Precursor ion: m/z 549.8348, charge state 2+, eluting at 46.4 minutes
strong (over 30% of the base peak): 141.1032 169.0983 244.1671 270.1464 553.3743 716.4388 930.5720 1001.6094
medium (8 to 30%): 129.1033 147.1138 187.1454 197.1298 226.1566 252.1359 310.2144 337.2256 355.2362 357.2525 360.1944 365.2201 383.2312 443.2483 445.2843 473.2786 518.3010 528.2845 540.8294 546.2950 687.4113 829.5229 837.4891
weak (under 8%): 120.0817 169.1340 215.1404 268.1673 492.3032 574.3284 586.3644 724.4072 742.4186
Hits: {"PATIYPVLPK": "99%"}
PTMs: none
Theoretical neutral mass: 1097.6485 Da
Mass error: +6.0 ppm
Matched intensity: 93%
Neutral mass: 1097.655 Da
Peptide ends: one end was not made by the enzyme
Peak identities: 129.1033: y1-H2O, 141.1032: a2, 147.1138: y1, 169.0983: b2, 169.1340: int(PV-CO), 187.1454: int(TI-CO), 197.1298: int(PV), 215.1404: int(TI), 226.1566: y2-H2O, 244.1671: y2, 252.1359: b3-H2O, 270.1464: b3, 310.2144: int(PVL), 355.2362: a4, 357.2525: y3, 360.1944: int(YPV), 365.2201: b4-H2O, 383.2312: b4, 473.2786: int(IYPV), 492.3032: y9-H2O(2+), 518.3010: a5, 528.2845: b5-H2O, 540.8294: prec-H2O(2+), 546.2950: b5, 553.3743: y5, 716.4388: y6, 724.4072: b7-H2O, 742.4186: b7, 829.5229: y7, 837.4891: b8-H2O, 930.5720: y8, 1001.6094: y9

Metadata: Sample details: run type: standard; material: synthetic tryptic peptide pool. Mass spectrometer Orbitrap Fusion ETD, fragmentation HCD. Origin: chemical peptide synthesis.